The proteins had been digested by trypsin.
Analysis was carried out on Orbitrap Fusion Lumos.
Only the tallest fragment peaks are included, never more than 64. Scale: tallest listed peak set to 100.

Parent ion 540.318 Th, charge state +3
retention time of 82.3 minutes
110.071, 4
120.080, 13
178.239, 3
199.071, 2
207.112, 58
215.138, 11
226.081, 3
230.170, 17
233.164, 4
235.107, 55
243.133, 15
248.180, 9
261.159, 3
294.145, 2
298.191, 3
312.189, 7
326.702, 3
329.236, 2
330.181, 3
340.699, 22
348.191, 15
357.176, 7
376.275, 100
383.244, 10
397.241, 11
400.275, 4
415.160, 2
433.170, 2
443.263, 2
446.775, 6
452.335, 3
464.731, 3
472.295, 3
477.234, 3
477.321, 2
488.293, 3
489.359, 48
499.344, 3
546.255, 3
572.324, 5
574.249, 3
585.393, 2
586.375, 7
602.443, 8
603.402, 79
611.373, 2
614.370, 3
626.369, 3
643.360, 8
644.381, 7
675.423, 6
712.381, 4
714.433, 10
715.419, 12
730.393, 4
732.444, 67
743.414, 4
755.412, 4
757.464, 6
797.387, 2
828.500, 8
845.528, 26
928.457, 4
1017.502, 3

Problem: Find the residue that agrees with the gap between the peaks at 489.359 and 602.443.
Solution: The match is leucine or isoleucine (L/I): gap 113.084, residue mass 113.084.

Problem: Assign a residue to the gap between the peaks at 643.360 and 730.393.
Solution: Difference 87.033, in line with serine (S) (residue mass 87.032).

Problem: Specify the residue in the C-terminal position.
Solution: Lysine (K)

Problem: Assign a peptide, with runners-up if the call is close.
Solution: [+229.1629]-VAGDASESALLK[+229.1629]
Estimated probability: 99%
Close rivals: none

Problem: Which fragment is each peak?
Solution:
| m/z | ion |
|---|---|
| 230.170 | whole tag |
| 329.236 | b1 |
| 376.275 | y1 |
| 400.275 | b2 |
| 489.359 | y2 |
| 572.324 | b4 |
| 602.443 | y3 |
| 643.360 | b5 |
| 712.381 | b6-H2O |
| 730.393 | b6 |
| 928.457 | b8-H2O |
| 1017.502 | b9 |

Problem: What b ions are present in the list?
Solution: b1, b2, b4, b5, b6 and b9.